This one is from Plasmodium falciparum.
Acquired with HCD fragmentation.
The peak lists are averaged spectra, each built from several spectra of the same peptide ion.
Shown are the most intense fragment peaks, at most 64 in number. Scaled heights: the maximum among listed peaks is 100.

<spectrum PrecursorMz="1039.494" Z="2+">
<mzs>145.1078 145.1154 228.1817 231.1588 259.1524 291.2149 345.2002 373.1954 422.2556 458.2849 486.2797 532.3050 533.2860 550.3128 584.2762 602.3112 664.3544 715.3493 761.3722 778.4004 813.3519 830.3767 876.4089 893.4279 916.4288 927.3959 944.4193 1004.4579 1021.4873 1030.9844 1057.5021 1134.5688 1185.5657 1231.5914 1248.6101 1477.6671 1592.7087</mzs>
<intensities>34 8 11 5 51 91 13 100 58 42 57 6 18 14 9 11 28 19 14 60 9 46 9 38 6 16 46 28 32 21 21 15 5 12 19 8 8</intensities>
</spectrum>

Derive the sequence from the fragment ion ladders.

The uncharged mass of the precursor at m/z 1039.494 (2+) is 2076.973 Da.

y ions, from the C-terminus, starting at water plus a proton (19.018):
y1 291.2149: +272.1971 = K(+144.10)
y2 422.2556: +131.0407 = M
y3 550.3128: +128.0572 = Q
y4 664.3544: +114.0416 = N
y5 778.4004: +114.0460 = N
y6 893.4279: +115.0275 = D
y7 1021.4873: +128.0594 = Q
y8 1134.5688: +113.0815 = L/I
y9 1248.6101: +114.0413 = N
y ion 1592.7087: +344.0986 = residues not identified by this step
MH+ minus the last y ion: 485.27 = residues not identified by this step

b-ion series, N-terminus onward, starting at 1.007 (a proton):
b1 259.1524: +258.1451 = N with the terminal +144.10
b2 373.1954: +114.0430 = N
b3 486.2797: +113.0843 = L/I
b5 715.3493: +229.0696 = a gap that could be D + N
b6 830.3767: +115.0274 = D
b7 944.4193: +114.0426 = N
b8 1057.5021: +113.0828 = L/I
b9 1185.5657: +128.0636 = Q

So far the sequence reads (itraq4)-NNL<229.0696>DNLQDNNQMK(itraq4), with masses in place of the unread parts. I and L are not distinguished.

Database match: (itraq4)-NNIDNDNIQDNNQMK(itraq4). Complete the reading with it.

DN accounts for the 229.0696 gap (calc. 229.070).
The peptide's calculated mass is 2076.974 Da.

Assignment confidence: 0.99
Marked peaks: {"y1": 291.2149, "y2": 422.2556, "y3": 550.3128, "y4": 664.3544, "y5": 778.4004, "y6": 893.4279, "y7": 1021.4873, "y8": 1134.5688, "y9": 1248.6101, "y12": 1592.7087, "b1": 259.1524, "b2": 373.1954, "b3": 486.2797, "b5": 715.3493, "b6": 830.3767, "b7": 944.4193, "b8": 1057.5021, "b9": 1185.5657, "y3-H2O": 532.3050, "y3-NH3": 533.2860, "y5-NH3": 761.3722, "y6-NH3": 876.4089, "y7-NH3": 1004.4579, "y9-NH3": 1231.5914, "b4-NH3": 584.2762, "b6-NH3": 813.3519, "b7-NH3": 927.3959, "a1": 231.1588, "a2": 345.2002, "a3": 458.2849, "a7": 916.4288, "precursor-NH3 2+": 1030.9844, "whole tag": 145.1078}